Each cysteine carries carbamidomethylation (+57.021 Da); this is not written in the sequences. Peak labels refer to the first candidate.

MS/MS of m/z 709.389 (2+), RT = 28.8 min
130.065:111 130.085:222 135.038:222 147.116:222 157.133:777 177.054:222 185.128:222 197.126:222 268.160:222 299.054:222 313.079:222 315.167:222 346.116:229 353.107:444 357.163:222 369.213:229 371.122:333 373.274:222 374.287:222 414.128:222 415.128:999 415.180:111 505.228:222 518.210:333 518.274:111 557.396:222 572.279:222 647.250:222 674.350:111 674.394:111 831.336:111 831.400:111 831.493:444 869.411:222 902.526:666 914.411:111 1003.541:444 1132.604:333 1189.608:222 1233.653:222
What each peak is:
  130.09 y1-NH3+
  157.13 a2+
  185.13 b2+
  346.12 int ACN
  373.27 y3+
  557.40 y5+
  902.53 y8+
  914.41 b9-H2O+
  1003.54 y9+
  1132.60 y10+
  1233.65 y11+
Call: AITETACNALLLK (0.99)
Formula: C61H108N16O20S
Monoisotopic mass: 1416.7647 Da
Matched intensity: 34%
Cleavages seen: 6 of 12
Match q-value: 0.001
Protein: phosphopyruvate hydratase (LOC101499647, A0A1S2XNQ8)
Position in protein: 374-386
Protein's organism: Cicer arietinum

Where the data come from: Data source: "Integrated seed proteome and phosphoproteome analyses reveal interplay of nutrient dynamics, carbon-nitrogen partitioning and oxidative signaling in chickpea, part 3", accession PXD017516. Organism(s): Cicer arietinum. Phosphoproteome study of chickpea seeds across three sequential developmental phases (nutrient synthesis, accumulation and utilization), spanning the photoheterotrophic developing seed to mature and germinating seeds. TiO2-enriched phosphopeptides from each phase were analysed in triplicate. Protease: trypsin. Data acquired on TripleTOF 6600.